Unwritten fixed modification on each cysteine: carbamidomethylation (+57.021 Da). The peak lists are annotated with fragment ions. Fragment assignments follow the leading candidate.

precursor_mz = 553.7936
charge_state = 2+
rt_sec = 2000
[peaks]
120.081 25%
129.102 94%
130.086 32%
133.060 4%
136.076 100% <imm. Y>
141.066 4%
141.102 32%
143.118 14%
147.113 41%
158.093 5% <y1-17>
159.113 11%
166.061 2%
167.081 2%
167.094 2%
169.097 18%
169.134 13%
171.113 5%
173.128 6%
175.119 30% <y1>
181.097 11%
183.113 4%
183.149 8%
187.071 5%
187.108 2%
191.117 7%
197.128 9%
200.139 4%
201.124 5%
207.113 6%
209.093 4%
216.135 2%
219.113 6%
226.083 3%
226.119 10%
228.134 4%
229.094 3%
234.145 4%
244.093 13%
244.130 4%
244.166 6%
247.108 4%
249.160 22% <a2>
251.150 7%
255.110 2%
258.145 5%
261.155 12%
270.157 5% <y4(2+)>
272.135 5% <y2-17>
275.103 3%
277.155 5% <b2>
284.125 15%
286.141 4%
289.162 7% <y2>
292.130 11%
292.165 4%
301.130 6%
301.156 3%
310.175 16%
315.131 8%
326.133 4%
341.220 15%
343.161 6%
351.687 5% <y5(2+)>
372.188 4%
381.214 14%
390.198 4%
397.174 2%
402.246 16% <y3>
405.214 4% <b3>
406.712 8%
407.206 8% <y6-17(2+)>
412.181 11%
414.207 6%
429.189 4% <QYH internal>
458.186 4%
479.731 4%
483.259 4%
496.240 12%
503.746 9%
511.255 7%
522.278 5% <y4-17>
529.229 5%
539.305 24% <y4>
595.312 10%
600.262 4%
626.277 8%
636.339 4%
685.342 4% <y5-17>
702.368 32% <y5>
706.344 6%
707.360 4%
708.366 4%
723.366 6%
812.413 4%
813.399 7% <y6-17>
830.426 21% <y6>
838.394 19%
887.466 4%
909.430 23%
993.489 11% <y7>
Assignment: IYQYHLNR
Reliability: firm, 99%
Chemical formula: C51H75N15O13
Theoretical neutral mass: 1105.5669 Da
Mass error: +5.2 ppm
Share of listed intensity explained: 30%
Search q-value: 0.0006
Protein match: N-acetyltransferase domain-containing protein (TDE_1481, Q73MM7)
Position in protein: 371-378
Taxon: Treponema denticola
Measured neutral mass: 1105.573 Da

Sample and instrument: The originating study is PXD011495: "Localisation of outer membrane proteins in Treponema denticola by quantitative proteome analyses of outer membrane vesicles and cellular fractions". The sample was sourced from Treponema denticola ATCC 35405. Sample details: strain: ATCC 35405. Proteins were subjected to digestion with trypsin. Instrument = Q Exactive.